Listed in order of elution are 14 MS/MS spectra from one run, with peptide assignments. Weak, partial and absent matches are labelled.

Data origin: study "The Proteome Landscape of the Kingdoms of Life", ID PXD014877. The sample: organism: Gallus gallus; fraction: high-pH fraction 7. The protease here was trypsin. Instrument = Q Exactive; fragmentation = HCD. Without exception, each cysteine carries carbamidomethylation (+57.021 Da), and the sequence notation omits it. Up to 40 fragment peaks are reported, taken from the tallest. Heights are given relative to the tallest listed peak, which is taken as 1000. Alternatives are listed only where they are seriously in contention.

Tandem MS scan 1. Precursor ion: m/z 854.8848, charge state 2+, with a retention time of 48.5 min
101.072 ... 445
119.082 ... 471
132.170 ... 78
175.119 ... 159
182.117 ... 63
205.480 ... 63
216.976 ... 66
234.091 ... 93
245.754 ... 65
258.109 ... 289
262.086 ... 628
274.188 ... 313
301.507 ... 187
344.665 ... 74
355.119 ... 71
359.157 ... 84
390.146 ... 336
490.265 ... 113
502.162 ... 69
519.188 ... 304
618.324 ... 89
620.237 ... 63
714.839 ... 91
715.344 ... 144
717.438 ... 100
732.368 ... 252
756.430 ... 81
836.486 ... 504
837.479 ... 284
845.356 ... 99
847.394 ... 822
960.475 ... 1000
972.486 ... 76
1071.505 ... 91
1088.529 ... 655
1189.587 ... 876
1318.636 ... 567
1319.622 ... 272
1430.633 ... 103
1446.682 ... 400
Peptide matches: {"TCQETQLDNQSEVR at M+1": "99%"}
Theoretical neutral mass: 1706.7530 Da | Explained intensity: 75%
Ion assignments: y8 at 960.475 | y10 at 1189.587 | y7 at 847.394 | y9 at 1088.529 | b2 at 262.086 | y11 at 1318.636 | immonium Q at 101.072 | y12 at 1446.682 | b3 at 390.146 | y2 at 274.188 | b4 at 519.188 | internal QE at 258.109 | y6 at 732.368 | y1 at 175.119 | y6-NH3 at 715.344 | y4 at 490.265 | a2 at 234.091 | y12-H2O++ at 714.839 | y9-NH3 at 1071.505 | y5 at 618.324 | internal QET at 359.157 | b4-NH3 at 502.162 | b5 at 620.237

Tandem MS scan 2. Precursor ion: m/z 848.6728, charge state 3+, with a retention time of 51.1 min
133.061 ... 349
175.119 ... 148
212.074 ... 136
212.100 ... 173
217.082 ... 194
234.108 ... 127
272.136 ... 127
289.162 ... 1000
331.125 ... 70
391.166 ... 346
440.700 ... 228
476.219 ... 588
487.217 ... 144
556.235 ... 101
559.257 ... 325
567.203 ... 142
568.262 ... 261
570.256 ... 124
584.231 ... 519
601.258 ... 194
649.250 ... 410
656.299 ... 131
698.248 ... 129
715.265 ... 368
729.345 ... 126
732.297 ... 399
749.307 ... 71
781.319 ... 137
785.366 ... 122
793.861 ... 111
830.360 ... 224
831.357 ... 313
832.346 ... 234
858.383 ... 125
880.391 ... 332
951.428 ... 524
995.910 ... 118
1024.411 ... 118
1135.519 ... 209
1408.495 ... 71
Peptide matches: {"RDNEEHVAPSPPQEECDGM(ox)DTN at M+1": "99%"}
Theoretical neutral mass: 2541.9973 Da | Explained intensity: 50%
Ion assignments: b8++ at 476.219 | b8 at 951.428 | y1 at 133.061 | b6++ at 391.166 | b7 at 880.391 | b10-H2O++ at 559.257 | b10++ at 568.262 | b7++ at 440.700 | b10 at 1135.519 | y2-NH3 at 217.082 | b6 at 781.319 | b12-H2O++ at 656.299 | y2 at 234.108 | b2 at 272.136 | b13++ at 729.345 | b15++ at 858.383 | b14-NH3++ at 785.366 | b18++ at 1024.411 | b17++ at 995.910 | b14++ at 793.861 | y12 at 1408.495 | y3-H2O at 331.125

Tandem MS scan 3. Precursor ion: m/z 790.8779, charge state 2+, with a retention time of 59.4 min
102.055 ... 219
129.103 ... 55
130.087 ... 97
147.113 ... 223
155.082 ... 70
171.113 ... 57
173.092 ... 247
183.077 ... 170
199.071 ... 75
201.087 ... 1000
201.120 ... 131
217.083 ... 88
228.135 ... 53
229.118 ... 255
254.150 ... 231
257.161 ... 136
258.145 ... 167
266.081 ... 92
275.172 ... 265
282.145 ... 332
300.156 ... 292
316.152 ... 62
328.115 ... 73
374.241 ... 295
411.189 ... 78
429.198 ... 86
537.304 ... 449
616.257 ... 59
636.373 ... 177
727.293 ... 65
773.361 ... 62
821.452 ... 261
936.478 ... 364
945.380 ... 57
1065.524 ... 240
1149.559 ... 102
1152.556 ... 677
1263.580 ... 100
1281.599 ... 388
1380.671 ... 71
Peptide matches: {"EAVESEN(deam)GQVYVQK": "99%"}
Theoretical neutral mass: 1579.7366 Da | Precursor error: +2.9 ppm | Explained intensity: 89%
Ion assignments: b2 at 201.087 | y10 at 1152.556 | y4 at 537.304 | y11 at 1281.599 | y8 at 936.478 | b3-H2O at 282.145 | y3 at 374.241 | b3 at 300.156 | y2 at 275.172 | y7 at 821.452 | internal VE at 229.118 | a2 at 173.092 | y9 at 1065.524 | y1 at 147.113 | a1 at 102.055 | y5 at 636.373 | b2-H2O at 183.077 | y2-NH3 at 258.145 | y2-H2O at 257.161 | y11-H2O at 1263.580 | y1-NH3 at 130.087 | internal ES at 217.083 | b4 at 429.198 | b4-H2O at 411.189 | internal ES-H2O at 199.071 | y12 at 1380.671 | internal VES at 316.152 | b9 at 945.380 | internal AV at 171.113 | y1-H2O at 129.103 | internal QV at 228.135

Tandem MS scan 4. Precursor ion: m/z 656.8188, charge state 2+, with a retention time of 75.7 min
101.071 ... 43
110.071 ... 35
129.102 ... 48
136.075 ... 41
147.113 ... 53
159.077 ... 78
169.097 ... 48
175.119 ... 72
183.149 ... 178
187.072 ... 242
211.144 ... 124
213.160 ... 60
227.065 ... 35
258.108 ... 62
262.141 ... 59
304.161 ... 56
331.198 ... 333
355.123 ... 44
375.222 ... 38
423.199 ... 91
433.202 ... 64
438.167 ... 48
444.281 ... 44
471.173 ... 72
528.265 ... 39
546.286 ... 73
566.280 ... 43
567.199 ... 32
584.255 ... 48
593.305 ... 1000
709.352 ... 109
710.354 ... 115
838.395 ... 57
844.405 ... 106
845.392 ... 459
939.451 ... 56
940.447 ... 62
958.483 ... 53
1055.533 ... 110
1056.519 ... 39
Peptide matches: {"GEAPLPEEDIN(deam)K": "99%"}
Theoretical neutral mass: 1311.6194 Da | Precursor error: +2.8 ppm | Explained intensity: 36%
Ion assignments: y7 at 845.392 | b2 at 187.072 | y9 at 1055.533 | y7++ at 423.199 | a2 at 159.077 | internal PEED at 471.173 | b3 at 258.108 | y8-H2O at 940.447 | y2 at 262.141 | y1 at 147.113 | y8 at 958.483 | y1-H2O at 129.102 | internal PEEDI at 584.255 | internal PLPEE at 566.280 | y9++ at 528.265 | y3 at 375.222

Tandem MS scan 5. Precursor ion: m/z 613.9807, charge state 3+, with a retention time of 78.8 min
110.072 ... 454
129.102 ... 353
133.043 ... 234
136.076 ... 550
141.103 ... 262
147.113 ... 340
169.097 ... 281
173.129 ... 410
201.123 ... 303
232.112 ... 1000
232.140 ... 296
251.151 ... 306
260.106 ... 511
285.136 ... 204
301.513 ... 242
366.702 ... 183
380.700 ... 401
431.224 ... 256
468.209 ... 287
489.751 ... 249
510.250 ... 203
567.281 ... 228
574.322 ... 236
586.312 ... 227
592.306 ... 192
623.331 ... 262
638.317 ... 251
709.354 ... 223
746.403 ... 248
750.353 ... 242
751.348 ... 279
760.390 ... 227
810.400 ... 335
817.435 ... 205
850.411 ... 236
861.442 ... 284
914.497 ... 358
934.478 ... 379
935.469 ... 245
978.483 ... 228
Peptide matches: {"CVIHIHTPATAAVSSM(ox)K at M+1": "99%"}
Theoretical neutral mass: 1837.9179 Da | Explained intensity: 69%
Ion assignments: a2 at 232.112 | b2 at 260.106 | immonium H at 110.072 | b6++ at 380.700 | y10-CH4SO at 914.497 | y1-H2O at 129.102 | y1 at 147.113 | y8 at 810.400 | internal IH at 251.151 | y4 at 468.209 | b7 at 861.442 | internal PA at 169.097 | internal PA-CO at 141.103 | b5 at 623.331 | b7++ at 431.224 | y6 at 638.317 | y10++ at 489.751 | y8-CH4SO at 746.403 | y6-CH4SO at 574.322 | a1 at 133.043 | y5 at 567.281 | y10 at 978.483 | b6 at 760.390 | y7 at 709.354 | y9-CH4SO at 817.435 | b4 at 510.250 | b11-H2O++ at 592.306

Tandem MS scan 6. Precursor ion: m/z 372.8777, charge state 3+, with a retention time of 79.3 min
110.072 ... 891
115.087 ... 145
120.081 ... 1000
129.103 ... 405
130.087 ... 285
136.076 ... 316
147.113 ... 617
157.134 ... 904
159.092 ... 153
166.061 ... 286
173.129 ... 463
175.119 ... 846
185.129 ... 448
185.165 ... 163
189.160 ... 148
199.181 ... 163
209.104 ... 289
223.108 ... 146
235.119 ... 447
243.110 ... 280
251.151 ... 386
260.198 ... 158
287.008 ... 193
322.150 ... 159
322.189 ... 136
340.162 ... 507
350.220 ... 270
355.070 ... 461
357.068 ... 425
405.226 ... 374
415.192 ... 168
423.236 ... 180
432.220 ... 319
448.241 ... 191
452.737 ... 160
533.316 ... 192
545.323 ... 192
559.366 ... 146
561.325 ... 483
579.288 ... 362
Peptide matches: {"VIHLSNLPHS": "65%", "none of these": "35%"}
Ion assignments: immonium H at 110.072 | y3 at 340.162 | y2 at 243.110 | b3 at 350.220 | a2 at 185.165 | y8++ at 452.737 | y3-H2O at 322.150

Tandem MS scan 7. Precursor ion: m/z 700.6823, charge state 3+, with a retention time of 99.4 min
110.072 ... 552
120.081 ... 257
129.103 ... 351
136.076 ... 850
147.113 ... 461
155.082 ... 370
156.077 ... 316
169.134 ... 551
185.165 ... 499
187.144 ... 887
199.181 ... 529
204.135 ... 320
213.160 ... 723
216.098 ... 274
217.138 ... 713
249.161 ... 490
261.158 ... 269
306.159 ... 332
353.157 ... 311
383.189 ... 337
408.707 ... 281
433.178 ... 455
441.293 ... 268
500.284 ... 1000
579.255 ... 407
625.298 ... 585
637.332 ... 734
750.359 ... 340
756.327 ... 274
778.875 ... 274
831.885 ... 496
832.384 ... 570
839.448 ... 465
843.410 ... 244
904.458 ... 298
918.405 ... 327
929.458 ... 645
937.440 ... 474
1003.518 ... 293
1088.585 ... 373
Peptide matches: {"IIPGYGPTAGAAISAHM(ox)DVDK": "85%", "none of these": "15%"}
Theoretical neutral mass: 2099.0357 Da | Precursor error: -5.1 ppm | Explained intensity: 26% | Termini: one end was not made by the enzyme
Ion assignments: immonium Y at 136.076 | y19+++ at 625.298 | immonium H at 110.072 | a2 at 199.181 | y19++ at 937.440 | y1 at 147.113 | y1-H2O at 129.103 | y15++ at 750.359 | y8 at 918.405 | y16++ at 778.875

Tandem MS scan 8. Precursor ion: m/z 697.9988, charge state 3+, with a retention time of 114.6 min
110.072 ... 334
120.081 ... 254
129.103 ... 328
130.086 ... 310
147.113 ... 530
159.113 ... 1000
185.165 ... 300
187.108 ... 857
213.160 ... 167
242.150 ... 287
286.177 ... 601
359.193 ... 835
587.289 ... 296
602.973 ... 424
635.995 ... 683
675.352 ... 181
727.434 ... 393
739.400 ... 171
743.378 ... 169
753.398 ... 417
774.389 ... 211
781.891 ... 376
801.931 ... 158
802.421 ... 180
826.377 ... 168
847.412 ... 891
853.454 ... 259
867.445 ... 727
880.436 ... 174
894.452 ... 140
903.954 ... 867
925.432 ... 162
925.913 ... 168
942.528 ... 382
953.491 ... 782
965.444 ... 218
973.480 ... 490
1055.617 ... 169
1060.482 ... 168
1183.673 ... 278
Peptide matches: {"LQCHLIEHSFEGMGGTFK at M+1": "90%"}
Theoretical neutral mass: 2089.9714 Da | Explained intensity: 16%
Ion assignments: y1 at 147.113 | immonium H at 110.072 | y1-H2O at 129.103 | y1-NH3 at 130.086 | b2 at 242.150 | immonium F at 120.081 | y8 at 826.377 | y10 at 1060.482 | b7 at 894.452

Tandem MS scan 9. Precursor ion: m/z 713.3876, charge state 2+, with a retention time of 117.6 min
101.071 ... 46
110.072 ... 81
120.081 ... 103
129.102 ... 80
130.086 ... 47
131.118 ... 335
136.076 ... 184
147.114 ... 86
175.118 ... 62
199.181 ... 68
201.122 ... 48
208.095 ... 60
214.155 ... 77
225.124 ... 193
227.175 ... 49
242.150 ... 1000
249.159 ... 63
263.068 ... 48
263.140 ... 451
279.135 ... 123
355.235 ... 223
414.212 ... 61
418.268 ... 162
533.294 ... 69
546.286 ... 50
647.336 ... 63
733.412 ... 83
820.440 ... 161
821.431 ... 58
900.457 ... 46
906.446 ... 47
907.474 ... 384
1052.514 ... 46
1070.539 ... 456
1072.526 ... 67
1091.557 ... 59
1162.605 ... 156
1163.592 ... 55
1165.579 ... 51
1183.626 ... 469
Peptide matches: {"LQLYSSSLDGTIK at M+1": "99%"}
Theoretical neutral mass: 1423.7559 Da | Explained intensity: 65%
Ion assignments: b2 at 242.150 | y11 at 1183.626 | y10 at 1070.539 | y9 at 907.474 | b3 at 355.235 | b2-NH3 at 225.124 | immonium Y at 136.076 | y4 at 418.268 | y8 at 820.440 | y1 at 147.114 | y7 at 733.412 | y1-H2O at 129.102 | a2 at 214.155 | y5 at 533.294 | y12-H2O++ at 647.336 | b11 at 1165.579 | internal SL at 201.122 | y1-NH3 at 130.086 | immonium Q at 101.071

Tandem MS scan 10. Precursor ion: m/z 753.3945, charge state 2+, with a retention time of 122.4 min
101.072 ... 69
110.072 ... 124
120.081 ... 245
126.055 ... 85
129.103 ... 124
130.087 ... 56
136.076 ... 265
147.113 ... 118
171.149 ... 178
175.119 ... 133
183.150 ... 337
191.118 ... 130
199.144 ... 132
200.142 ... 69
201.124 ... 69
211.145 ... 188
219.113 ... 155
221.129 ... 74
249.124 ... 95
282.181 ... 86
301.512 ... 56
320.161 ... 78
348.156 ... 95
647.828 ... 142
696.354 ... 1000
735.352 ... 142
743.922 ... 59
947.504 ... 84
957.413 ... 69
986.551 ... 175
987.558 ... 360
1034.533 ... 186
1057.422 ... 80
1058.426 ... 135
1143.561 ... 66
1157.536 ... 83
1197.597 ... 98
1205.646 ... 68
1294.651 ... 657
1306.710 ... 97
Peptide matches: {"LPPYSSQLIMAER at M+1": "99%"}
Theoretical neutral mass: 1503.7755 Da | Explained intensity: 50%
Ion assignments: y12++ at 696.354 | y11 at 1294.651 | a2 at 183.150 | immonium Y at 136.076 | b2 at 211.145 | y9 at 1034.533 | y11++ at 647.828 | y1 at 175.119 | y10 at 1197.597 | internal PYS at 348.156 | y8 at 947.504 | immonium Q at 101.072

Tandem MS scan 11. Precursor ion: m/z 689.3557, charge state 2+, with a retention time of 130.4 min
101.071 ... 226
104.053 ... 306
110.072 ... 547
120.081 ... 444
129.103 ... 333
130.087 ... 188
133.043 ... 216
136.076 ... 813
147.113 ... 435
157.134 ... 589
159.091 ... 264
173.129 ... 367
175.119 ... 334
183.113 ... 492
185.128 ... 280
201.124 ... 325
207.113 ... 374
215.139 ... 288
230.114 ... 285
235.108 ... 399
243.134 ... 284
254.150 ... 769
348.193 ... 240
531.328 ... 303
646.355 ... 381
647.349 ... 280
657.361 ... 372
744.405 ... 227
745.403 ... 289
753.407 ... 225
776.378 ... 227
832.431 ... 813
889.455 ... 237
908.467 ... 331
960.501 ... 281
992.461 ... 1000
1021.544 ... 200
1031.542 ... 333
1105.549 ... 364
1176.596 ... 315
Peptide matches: {"VTALCWDTAALR at M+1": "99%"}
Theoretical neutral mass: 1375.6918 Da | Explained intensity: 40%
Ion assignments: y8 at 992.461 | y7 at 832.431 | b3-H2O at 254.150 | b2-H2O at 183.113 | y6 at 646.355 | a2 at 173.129 | y9 at 1105.549 | y1 at 175.119 | b2 at 201.124 | y10 at 1176.596 | y5 at 531.328 | immonium W at 159.091 | immonium C(cam) at 133.043

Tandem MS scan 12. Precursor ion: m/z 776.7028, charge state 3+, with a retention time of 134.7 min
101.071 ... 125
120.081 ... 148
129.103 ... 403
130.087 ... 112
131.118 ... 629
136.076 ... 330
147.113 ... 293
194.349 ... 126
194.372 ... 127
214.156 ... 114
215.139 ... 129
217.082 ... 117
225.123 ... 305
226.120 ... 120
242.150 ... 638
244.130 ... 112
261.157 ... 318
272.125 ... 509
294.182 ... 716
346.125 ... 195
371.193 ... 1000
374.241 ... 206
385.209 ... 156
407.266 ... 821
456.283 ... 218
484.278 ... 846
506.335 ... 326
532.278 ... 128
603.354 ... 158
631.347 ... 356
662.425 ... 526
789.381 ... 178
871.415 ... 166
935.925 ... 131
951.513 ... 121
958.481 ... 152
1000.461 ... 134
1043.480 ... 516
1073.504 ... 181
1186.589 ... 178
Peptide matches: {"LQSEEYYEVLDHCSSILNK at M+1": "90%"}
Theoretical neutral mass: 2326.0787 Da | Explained intensity: 36%
Ion assignments: b2 at 242.150 | y17++ at 1043.480 | y1-H2O at 129.103 | immonium Y at 136.076 | y2 at 261.157 | b2-NH3 at 225.123 | y1 at 147.113 | y3 at 374.241 | internal SEE at 346.125 | y9 at 1073.504 | y10 at 1186.589 | y13++ at 789.381 | y8 at 958.481 | immonium Q at 101.071 | a2 at 214.156 | y1-NH3 at 130.087 | y2-NH3 at 244.130

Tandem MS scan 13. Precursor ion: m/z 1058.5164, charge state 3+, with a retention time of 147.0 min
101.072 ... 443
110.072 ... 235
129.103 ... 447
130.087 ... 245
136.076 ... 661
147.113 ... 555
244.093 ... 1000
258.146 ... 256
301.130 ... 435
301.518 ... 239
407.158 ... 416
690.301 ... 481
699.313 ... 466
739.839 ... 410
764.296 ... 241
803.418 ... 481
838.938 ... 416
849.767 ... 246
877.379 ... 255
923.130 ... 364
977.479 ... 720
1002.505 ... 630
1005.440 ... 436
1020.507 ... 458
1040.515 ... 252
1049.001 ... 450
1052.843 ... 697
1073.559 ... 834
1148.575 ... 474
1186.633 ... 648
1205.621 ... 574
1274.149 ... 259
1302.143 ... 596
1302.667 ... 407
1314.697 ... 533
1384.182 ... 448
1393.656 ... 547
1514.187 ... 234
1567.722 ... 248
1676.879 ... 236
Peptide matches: {"DQYYGHLQQYTVAYQQLAAEREELQK at M+1": "85%", "DQYYGHLQQ(deam)YTVAYQQLAAEREELQK": "15%"}
Theoretical neutral mass: 3171.5261 Da | Explained intensity: 67%
Ion assignments, taking the likeliest candidate: b2 at 244.093 | y9 at 1073.559 | immonium Y at 136.076 | y10 at 1186.633 | y8 at 1002.505 | y22++ at 1302.143 | y1 at 147.113 | y11 at 1314.697 | y13++ at 803.418 | b11-H2O++ at 690.301 | y19++ at 1148.575 | b11++ at 699.313 | y17++ at 1020.507 | y1-H2O at 129.103 | immonium Q at 101.072 | b8 at 1005.440 | b3 at 407.158 | y14++ at 838.938 | b12-H2O++ at 739.839 | y2-NH3 at 258.146 | b7 at 877.379 | b13 at 1567.722 | y1-NH3 at 130.087 | b6 at 764.296 | y14 at 1676.879 | immonium H at 110.072

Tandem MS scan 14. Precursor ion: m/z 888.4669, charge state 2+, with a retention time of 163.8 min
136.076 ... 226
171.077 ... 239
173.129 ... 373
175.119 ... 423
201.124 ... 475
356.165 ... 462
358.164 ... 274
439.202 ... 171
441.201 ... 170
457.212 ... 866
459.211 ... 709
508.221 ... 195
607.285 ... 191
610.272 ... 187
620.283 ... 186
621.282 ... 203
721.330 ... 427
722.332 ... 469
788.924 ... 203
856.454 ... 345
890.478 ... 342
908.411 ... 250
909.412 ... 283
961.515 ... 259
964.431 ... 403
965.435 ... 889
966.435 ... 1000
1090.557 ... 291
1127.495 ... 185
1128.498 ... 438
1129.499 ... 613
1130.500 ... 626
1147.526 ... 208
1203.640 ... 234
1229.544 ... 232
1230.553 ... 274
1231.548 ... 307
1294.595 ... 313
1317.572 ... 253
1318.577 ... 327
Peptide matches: {"TVEELLEAGLIQM(ox)ANK at M+1": "90%"}
Theoretical neutral mass: 1773.9183 Da | Explained intensity: 23%
Ion assignments: b4 at 459.211 | b2 at 201.124 | a2 at 173.129 | y8 at 890.478 | y10 at 1090.557 | internal VEE at 358.164 | y9 at 961.515 | y11 at 1203.640 | y5 at 607.285 | b4-H2O at 441.201